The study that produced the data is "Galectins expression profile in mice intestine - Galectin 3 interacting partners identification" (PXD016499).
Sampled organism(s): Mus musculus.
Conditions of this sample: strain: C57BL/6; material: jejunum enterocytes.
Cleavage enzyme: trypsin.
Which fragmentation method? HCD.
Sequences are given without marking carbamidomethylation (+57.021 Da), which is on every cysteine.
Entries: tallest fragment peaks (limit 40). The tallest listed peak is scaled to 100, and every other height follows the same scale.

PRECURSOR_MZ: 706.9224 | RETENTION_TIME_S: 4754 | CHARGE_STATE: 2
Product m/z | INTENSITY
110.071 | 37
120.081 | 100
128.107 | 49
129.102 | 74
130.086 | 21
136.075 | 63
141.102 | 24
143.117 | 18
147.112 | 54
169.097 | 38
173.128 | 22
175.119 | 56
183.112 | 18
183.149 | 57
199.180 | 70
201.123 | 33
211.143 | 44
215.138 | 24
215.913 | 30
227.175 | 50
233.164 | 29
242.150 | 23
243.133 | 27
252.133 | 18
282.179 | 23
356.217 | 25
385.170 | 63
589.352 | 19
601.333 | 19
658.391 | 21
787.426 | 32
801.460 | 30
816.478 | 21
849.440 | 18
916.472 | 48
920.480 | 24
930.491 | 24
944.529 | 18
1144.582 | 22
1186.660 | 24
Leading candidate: ILELQVQSILEK
Confidence: firm
Modified residues: none; Calculated monoisotopic mass: 1411.8286 Da; Share of listed intensity explained: 27%; Backbone bonds with an ion: 6 of 11; Taxon: Mus musculus; Precursor neutral mass: 1411.830 Da; Order not fixed by the main ion series: V6-Q7, S8-E11
Assigned peaks: [(129.102, "y1-H2O"), (199.180, "a2"), (147.112, "y1"), (227.175, "b2"), (356.217, "b3"), (1186.660, "y10"), (130.086, "y1-NH3"), (816.478, "y7"), (589.352, "y5"), (944.529, "y8")]